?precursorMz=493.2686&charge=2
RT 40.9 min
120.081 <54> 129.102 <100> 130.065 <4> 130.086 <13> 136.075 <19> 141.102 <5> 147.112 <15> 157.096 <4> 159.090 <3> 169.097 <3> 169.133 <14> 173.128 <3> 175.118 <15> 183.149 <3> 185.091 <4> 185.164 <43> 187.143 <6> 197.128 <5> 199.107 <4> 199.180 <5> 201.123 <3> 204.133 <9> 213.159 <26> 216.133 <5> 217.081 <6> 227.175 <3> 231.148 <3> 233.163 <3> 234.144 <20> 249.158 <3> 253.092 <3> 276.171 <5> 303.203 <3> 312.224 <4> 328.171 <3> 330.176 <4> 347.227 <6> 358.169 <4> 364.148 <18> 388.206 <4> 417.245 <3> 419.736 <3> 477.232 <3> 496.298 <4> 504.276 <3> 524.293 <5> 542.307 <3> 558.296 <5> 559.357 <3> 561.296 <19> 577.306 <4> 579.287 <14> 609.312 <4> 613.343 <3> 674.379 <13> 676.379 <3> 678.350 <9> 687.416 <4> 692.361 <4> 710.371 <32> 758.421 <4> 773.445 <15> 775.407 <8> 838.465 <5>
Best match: FKTDFLSK (confidence 99%)
Modified residues: none
Molecular formula: C47H72N10O13
Monoisotopic mass: 984.5280 Da
Precursor mass error: -5.5 ppm
Intensity explained: 45%
Bond coverage: 5 of 7
From protein: Neurofibromin (Nf1, Q04690)
Protein positions: 1656-1663
Order taken from the database: T3-F5
Peak assignments: 129.10 (y1-18), 120.08 (Imm-F), 710.37 (y6), 234.14 (y2), 364.15 (int. TDF), 147.11 (y1), 130.09 (y1-17), 347.23 (y3), 276.17 (b2), 216.13 (y2-18), 838.47 (y7), 692.36 (y6-18), 477.23 (int. TDFL), 419.74 (y7^2+)
Probably mixed in: LVVLGSGGVGK, charge 2, m/z 493.30; its peaks: 204.13 (y2), 213.16 (b2), 303.20 (y3), 312.22 (b3), 417.25 (y5), 504.28 (y6), 561.30 (y7), 674.38 (y8), 773.45 (y9)

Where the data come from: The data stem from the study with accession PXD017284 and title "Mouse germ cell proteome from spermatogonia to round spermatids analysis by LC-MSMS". Sampled organism(s): Mus musculus. Recorded for this sample: material: male germ cells; fraction: fraction 5. Peptides were produced with trypsin as the protease. Fragmentation was carried out by HCD, with Q Exactive HF as the instrument.